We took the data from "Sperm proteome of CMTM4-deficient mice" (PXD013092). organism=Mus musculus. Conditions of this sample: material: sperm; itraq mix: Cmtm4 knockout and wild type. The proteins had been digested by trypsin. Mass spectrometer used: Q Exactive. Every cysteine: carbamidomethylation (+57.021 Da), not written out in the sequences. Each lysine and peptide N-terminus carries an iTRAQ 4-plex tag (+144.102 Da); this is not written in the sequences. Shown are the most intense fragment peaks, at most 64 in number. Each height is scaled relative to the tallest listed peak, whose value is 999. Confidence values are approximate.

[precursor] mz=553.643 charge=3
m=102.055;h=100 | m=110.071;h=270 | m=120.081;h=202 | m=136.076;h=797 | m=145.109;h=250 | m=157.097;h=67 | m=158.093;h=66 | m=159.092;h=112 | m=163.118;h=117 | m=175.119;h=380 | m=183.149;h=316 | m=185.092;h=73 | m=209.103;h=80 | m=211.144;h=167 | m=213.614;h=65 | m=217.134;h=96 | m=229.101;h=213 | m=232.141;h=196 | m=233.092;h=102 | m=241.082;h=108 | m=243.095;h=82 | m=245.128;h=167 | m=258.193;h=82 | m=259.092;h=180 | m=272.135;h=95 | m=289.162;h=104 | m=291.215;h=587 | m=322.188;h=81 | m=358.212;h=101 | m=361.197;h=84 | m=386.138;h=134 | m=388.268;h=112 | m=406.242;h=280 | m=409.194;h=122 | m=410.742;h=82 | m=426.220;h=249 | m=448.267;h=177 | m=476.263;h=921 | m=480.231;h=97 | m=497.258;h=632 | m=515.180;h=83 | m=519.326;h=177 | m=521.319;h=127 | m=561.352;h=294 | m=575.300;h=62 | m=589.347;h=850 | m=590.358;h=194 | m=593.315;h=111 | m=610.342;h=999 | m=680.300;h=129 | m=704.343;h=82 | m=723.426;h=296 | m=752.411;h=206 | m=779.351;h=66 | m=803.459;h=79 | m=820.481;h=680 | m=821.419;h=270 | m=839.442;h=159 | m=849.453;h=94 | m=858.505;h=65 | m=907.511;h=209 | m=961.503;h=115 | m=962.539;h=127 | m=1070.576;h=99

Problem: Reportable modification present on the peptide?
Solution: No reportable modification.

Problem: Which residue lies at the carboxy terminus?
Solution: It is arginine (R).

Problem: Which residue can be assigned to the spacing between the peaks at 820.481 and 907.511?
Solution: The match is serine (S): gap 87.030, residue mass 87.032.

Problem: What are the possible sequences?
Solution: SPFIYSPIIAHNR - 0.99

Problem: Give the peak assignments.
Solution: imm(H) at 110.071; imm(F) at 120.081; imm(Y) at 136.076; cleaved tag at 145.109; internal SP-CO at 157.097; y1-NH3 at 158.093; y1 at 175.119; internal PI-CO at 183.149; internal SP at 185.092; internal AH at 209.103; internal PI at 211.144; y3++ at 213.614; internal PF-CO at 217.134; b1 at 232.141; internal PF at 245.128; y2-NH3 at 272.135; y2 at 289.162; internal IAH at 322.188; internal PFI at 358.212; y3-NH3 at 409.194; y7++ at 410.742; y3 at 426.220; a3 at 448.267; b3 at 476.263; y4-NH3 at 480.231; y4 at 497.258; a4 at 561.352; b4 at 589.347; y5-NH3 at 593.315; y5 at 610.342; y6 at 723.426; b5 at 752.411; y7-NH3 at 803.459; y7 at 820.481; b6 at 839.442; y8 at 907.511; y9 at 1070.576

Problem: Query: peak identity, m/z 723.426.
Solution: m/z 723.426 represents y6, namely the last 6 residues (IIAHNR), charge 1+.

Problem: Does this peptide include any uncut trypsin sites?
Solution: No missed sites.

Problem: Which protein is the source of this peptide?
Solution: Trafficking protein particle complex subunit 9 (Trappc9, Q3U0M1), residues 569 to 581.